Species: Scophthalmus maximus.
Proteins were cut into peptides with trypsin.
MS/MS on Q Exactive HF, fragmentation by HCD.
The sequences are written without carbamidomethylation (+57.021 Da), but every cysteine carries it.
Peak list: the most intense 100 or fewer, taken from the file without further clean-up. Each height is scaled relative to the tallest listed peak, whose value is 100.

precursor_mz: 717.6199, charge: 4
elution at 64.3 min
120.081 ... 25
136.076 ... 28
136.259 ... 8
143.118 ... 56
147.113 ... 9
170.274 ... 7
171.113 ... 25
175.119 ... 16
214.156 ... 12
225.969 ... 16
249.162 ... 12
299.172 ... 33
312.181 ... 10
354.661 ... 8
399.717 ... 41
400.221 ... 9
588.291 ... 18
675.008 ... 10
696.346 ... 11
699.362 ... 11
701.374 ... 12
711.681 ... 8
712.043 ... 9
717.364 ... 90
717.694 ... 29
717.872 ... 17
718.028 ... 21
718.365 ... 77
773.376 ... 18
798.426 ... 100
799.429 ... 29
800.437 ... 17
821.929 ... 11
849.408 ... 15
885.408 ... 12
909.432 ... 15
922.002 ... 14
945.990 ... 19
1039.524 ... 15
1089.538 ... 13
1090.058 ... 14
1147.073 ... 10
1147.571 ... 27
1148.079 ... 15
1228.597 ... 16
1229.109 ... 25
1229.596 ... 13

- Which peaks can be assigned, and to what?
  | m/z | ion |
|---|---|
| 175.119 | y1 |
| 312.181 | y2 |
| 588.291 | y4 |
| 701.374 | y5 |
| 798.426 | y6 |
| 399.717 | y6++ |
| 945.990 | y15++ |
| 1147.073 | y19++ |
| 1228.597 | y20++ |
| 171.113 | b2 |
| 299.172 | b3 |
| 143.118 | a2 |
| 120.081 | Imm-F |
| 136.076 | Imm-Y |
| 400.221 | y6++ 13C |
| 799.429 | y6 13C |
| 800.437 | y6 13C2 |
| 1229.109 | y20++ 13C |

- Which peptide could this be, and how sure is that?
  AVQIYDTSVWRPEPQDALPLFEHR
Match confidence: 0.99
Lower-ranked matches: none close

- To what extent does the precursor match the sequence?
  The expected m/z is 717.6173, making the error +3.6 ppm.

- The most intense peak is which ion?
  The peak at m/z 798.426 is assigned to y6, which represents the last 6 residues (PLFEHR), charge 1+.

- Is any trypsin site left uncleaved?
  Zero missed sites.

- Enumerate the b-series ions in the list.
  b2 and b3.